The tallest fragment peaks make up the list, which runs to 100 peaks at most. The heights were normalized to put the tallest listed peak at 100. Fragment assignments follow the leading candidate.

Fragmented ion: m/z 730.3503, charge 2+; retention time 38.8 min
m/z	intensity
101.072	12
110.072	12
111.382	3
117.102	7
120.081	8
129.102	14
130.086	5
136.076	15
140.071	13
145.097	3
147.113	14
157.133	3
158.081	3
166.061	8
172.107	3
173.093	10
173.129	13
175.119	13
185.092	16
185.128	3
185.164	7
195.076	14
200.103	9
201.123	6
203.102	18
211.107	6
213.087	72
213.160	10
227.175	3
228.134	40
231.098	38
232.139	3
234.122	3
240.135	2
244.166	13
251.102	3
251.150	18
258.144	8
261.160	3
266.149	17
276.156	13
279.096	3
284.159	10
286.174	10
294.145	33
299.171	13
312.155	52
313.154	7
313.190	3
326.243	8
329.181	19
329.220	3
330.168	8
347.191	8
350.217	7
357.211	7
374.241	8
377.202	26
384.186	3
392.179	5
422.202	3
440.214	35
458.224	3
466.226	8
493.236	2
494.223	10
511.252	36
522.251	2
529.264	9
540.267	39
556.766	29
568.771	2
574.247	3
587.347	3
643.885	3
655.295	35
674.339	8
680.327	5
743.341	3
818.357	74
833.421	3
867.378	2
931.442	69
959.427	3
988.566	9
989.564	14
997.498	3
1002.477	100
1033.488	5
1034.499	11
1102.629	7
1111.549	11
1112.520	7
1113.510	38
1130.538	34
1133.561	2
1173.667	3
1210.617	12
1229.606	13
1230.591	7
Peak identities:
147.113: y1
276.156: y2
377.202: y3
540.267: y4
655.295: y5
818.357: y6
931.442: y7
466.226: y7 2+
1002.477: y8
1130.538: y9
1229.606: y10
231.098: b2
330.168: b3
458.224: b4
529.264: b5
129.102: y1-H2O
130.086: y1-NH3
258.144: y2-H2O
522.251: y4-H2O
1112.520: y9-H2O
1113.510: y9-NH3
556.766: y9-H2O 2+
213.087: b2-H2O
312.155: b3-H2O
440.214: b4-H2O
511.252: b5-H2O
203.102: a2
157.133: internal-AL-CO
172.107: internal-QA-CO
173.129: internal-TV-CO
185.128: internal-AL
200.103: internal-QA
201.123: internal-TV
228.134: internal-VQ
251.102: internal-YD-CO
279.096: internal-YD
299.171: internal-VQA
313.190: internal-QAL
329.181: internal-TVQ
392.179: internal-LYD
101.072: immonium Q
136.076: immonium Y
Putative peptide: ETVQALYDYTEK (0.99)
Modified residues: none
Formula: C65H98N14O24
Calculated mass: 1458.6878 Da
Intensity explained: 69%
Backbone bonds with an ion: 10 of 11
Species: Psylliodes chrysocephalus
Observed mass: 1458.686 Da
Order taken from the database: E1-T2

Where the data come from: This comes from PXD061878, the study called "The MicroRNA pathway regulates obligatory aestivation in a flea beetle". Taxon: Psylliodes chrysocephalus. The protease used was trypsin. Acquired on Q Exactive with HCD.